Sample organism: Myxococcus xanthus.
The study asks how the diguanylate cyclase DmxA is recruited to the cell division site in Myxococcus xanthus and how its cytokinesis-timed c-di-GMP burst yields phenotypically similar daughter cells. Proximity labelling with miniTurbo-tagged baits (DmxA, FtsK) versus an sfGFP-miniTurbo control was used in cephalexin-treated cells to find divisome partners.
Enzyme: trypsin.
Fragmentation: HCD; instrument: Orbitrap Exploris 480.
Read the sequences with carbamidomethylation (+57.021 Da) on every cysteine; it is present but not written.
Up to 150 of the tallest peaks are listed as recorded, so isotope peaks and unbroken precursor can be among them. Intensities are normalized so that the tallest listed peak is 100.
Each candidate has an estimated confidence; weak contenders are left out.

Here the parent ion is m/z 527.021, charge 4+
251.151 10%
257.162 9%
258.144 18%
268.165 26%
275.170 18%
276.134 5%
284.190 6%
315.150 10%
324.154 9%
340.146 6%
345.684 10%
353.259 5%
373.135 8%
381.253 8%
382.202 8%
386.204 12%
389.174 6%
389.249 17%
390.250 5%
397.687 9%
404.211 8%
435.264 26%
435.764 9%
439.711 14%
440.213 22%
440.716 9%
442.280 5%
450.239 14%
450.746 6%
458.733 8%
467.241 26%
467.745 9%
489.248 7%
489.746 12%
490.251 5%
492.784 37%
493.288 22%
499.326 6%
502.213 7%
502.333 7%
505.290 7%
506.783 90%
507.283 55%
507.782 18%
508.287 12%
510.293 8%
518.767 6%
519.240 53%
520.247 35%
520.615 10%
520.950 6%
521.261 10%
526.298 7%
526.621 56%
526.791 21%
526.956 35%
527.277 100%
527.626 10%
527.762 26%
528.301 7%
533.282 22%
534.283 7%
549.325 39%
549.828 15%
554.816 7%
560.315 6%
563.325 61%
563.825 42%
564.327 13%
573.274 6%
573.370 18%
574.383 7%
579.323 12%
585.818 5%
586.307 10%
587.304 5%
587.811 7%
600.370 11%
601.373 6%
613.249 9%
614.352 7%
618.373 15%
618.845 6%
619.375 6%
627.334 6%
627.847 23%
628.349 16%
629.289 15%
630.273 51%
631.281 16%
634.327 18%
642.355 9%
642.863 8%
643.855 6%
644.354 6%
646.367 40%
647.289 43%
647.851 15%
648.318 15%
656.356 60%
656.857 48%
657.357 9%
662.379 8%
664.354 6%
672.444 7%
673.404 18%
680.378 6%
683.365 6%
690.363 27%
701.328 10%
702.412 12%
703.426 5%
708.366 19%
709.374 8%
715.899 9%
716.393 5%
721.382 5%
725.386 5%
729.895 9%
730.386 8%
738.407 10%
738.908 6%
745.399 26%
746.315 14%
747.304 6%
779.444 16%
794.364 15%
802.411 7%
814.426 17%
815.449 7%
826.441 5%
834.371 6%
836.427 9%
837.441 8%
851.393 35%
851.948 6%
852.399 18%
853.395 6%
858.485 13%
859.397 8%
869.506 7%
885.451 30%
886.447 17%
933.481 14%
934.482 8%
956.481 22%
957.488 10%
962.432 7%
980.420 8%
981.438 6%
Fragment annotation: [(275.170, "y2+"), (404.211, "y3+"), (519.240, "y4+"), (647.289, "y5+"), (324.154, "y5++"), (794.364, "y6+"), (397.687, "y6++"), (851.393, "y7+"), (980.420, "y8+"), (490.251, "y17++++"), (745.399, "b6+"), (450.239, "b8++"), (506.783, "b9++"), (563.325, "b10++"), (627.847, "b11++"), (656.356, "b12++"), (729.895, "b13++"), (257.162, "y2-H2O+"), (258.144, "y2-NH3+"), (386.204, "y3-H2O+"), (502.213, "y4-NH3+"), (629.289, "y5-H2O+"), (630.273, "y5-NH3+"), (315.150, "y5-H2O++"), (389.174, "y6-NH3++"), (834.371, "y7-NH3+"), (962.432, "y8-H2O+"), (554.816, "b10-NH3++"), (618.845, "b11-H2O++"), (647.851, "b12-NH3++"), (721.382, "b13-NH3++"), (268.165, "internal PGI"), (276.134, "internal FQ"), (373.135, "internal QDE"), (510.293, "internal PGILE"), (507.283, "b9++ iso1"), (507.782, "b9++ iso2"), (508.287, "b9++ iso3"), (520.247, "y4+ iso1"), (563.825, "b10++ iso1"), (564.327, "b10++ iso2"), (628.349, "b11++ iso1"), (631.281, "y5-NH3+ iso1"), (656.857, "b12++ iso1"), (657.357, "b12++ iso2"), (852.399, "y7+ iso1")]
Sequence: FRDTPKPGILEGFQDEQK
How sure: 0.99
Molecular formula: C94H145N25O30 | Monoisotopic mass: 2104.0589 Da | Backbone bonds with an ion: 11 of 17 | Neutral mass: 2104.055 Da | Order not fixed by the main ion series: R2-K6, P7-G8, Q17-K18
Probable co-eluting peptide: EYGREEIEAITLR (3+), giving y3+ 389.249, y4+ 502.333, y5+ 573.370, y6+ 702.412